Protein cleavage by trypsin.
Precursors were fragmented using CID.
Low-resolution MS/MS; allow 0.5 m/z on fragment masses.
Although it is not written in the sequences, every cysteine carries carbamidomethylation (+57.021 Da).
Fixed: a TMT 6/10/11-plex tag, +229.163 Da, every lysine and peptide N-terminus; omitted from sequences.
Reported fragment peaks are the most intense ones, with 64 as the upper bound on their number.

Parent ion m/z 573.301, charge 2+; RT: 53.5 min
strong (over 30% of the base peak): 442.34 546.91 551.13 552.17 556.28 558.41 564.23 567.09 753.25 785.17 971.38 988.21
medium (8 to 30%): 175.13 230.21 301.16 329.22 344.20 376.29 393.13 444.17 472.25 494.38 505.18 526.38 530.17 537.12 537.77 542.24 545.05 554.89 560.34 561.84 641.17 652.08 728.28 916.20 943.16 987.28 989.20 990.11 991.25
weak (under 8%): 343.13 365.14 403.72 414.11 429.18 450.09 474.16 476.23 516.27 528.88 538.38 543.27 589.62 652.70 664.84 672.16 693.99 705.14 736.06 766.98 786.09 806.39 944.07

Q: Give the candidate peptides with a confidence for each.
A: {"YTFSGWR": "secure, 98%"}

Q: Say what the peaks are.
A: y1 at 175.13, y2-H2O at 343.13, a1 at 365.14, b1 at 393.13, b2-H2O at 476.23, y4 at 505.18, precursor-H2O 2+ at 564.23, b3 at 641.17, b4 at 728.28, y6 at 753.25, b5 at 785.17, b5 isotope at 786.09, b6 at 971.38